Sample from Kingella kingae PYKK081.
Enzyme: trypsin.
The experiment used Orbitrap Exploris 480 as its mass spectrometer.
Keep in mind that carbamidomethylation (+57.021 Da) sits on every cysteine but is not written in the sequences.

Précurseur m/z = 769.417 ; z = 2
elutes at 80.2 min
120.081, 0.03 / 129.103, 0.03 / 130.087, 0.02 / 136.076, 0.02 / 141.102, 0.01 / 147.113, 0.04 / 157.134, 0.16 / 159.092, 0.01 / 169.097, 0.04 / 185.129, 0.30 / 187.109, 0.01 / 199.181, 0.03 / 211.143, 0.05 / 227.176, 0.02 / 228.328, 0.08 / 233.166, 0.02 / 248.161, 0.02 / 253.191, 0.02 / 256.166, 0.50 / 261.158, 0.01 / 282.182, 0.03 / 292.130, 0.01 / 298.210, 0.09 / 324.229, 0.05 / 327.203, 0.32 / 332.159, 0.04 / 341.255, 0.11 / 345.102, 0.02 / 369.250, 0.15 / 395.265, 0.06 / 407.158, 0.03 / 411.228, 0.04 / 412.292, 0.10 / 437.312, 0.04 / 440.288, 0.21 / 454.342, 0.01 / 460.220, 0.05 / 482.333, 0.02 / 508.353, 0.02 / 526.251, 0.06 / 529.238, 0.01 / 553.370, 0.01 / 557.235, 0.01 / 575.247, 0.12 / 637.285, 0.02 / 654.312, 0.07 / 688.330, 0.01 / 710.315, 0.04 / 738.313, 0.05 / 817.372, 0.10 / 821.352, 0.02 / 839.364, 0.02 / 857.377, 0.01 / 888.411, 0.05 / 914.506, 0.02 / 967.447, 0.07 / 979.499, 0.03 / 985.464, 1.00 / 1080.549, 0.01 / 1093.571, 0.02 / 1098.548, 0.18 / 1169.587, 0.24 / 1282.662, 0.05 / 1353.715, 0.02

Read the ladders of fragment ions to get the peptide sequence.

Converting the precursor at m/z 769.417 (2+) to neutral mass gives 1536.819 Da.

From the C-terminus, the y series, with water plus one proton (19.018) as its origin:
y1 147.113: +128.095 = K
y2 248.161: +101.048 = T
y3 411.228: +163.067 = Y
y4 526.251: +115.023 = D
y5 654.312: +128.061 = Q
y6 817.372: +163.060 = Y
y7 888.411: +71.039 = A
y8 985.464: +97.053 = P
y9 1098.548: +113.084 = L/I
y10 1169.587: +71.039 = A
y11 1282.662: +113.075 = L/I
y12 1353.715: +71.053 = A
Difference between MH+ and the last y ion: 184.11 = tentatively A + L/I, order unknown

With a proton (1.007) as the starting point, the b ladder from the N-terminus reads:
b2 185.129: +184.122 = tentatively A + L/I, order unknown
b3 256.166: +71.037 = A
b4 369.250: +113.084 = L/I
b5 440.288: +71.038 = A
b6 553.370: +113.082 = L/I

Partial sequence: {184.122}ALALPAYQDYTK. I and L are not distinguished.

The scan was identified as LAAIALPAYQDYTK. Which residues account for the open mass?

LA weighs 184.121, for the gap of 184.122.
The whole peptide comes to 1536.819 Da, against 1536.819 measured.

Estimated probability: 99%
Marked peaks:
  129.10 y1-18
  130.09 y1-17
  136.08 Y immonium
  141.10 int PA-28
  147.11 y1
  157.13 a2
  169.10 int PA
  185.13 b2
  211.14 int LP
  248.16 y2
  256.17 b3
  282.18 int ALP
  292.13 int YQ
  327.20 int AAIA
  332.16 int PAY
  341.26 a4
  369.25 b4
  395.27 int IALP
  407.16 int YQD
  411.23 y3
  412.29 a5
  440.29 b5
  460.22 int PAYQ
  526.25 y4
  553.37 b6
  575.25 int PAYQD
  637.29 y5-17
  654.31 y5
  738.31 int PAYQDY
  817.37 y6
  888.41 y7
  967.45 y8-18
  985.46 y8
  1098.55 y9
  1169.59 y10
  1282.66 y11
  1353.72 y12